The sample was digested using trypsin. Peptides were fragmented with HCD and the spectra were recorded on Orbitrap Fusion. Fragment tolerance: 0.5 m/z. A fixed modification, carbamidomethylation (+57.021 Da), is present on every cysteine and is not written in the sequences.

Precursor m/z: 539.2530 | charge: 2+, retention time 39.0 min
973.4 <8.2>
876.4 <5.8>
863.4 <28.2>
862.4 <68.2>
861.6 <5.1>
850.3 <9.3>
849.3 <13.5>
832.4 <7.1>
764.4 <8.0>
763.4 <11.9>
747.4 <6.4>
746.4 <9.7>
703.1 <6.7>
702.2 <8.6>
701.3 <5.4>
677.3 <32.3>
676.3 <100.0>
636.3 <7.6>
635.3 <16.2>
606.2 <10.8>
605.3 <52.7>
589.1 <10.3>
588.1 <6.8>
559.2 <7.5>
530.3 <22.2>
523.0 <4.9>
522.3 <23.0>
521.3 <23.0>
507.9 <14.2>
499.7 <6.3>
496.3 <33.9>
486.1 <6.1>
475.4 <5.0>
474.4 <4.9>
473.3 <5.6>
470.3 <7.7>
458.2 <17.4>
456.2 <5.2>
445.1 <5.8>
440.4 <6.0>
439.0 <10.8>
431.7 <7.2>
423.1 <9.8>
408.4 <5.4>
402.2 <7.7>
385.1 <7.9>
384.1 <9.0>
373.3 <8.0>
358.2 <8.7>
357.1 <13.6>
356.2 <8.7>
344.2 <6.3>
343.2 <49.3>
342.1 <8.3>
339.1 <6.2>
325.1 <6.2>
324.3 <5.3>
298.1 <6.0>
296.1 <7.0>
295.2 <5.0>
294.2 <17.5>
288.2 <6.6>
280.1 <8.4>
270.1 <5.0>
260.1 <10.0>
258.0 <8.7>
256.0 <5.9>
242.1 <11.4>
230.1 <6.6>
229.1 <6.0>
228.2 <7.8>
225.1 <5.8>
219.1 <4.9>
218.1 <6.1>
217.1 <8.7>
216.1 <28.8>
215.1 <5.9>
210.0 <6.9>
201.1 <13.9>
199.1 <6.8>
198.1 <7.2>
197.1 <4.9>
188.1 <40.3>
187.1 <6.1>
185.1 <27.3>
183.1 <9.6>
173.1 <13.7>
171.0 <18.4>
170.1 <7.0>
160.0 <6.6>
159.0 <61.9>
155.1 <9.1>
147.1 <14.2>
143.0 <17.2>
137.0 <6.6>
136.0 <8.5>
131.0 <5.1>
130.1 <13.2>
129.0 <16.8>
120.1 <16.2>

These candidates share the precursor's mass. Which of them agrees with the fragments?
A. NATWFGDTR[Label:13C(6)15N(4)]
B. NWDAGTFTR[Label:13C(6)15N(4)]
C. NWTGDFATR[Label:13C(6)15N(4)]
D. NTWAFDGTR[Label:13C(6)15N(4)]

Option D. Compare the matched b and y ions: 6 for A, 2 for B, 5 for C and 12 for D.

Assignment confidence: confident
Ions assigned:
m/z 676.3: y6
m/z 862.4: y7
m/z 159.0: immonium W
m/z 605.3: y5
m/z 343.2: y3
m/z 188.1: a2
m/z 677.3: y6 M+1
m/z 216.1: b2
m/z 863.4: y7 M+1
m/z 185.1: y1
m/z 530.3: parent-H2O 2+
m/z 458.2: y4
m/z 120.1: immonium F
m/z 606.2: y5 M+1
m/z 384.1: b3-H2O
m/z 402.2: b3
m/z 198.1: b2-H2O
m/z 325.1: y3-H2O
m/z 876.4: b8-NH3
m/z 445.1: a4
m/z 456.2: b4-NH3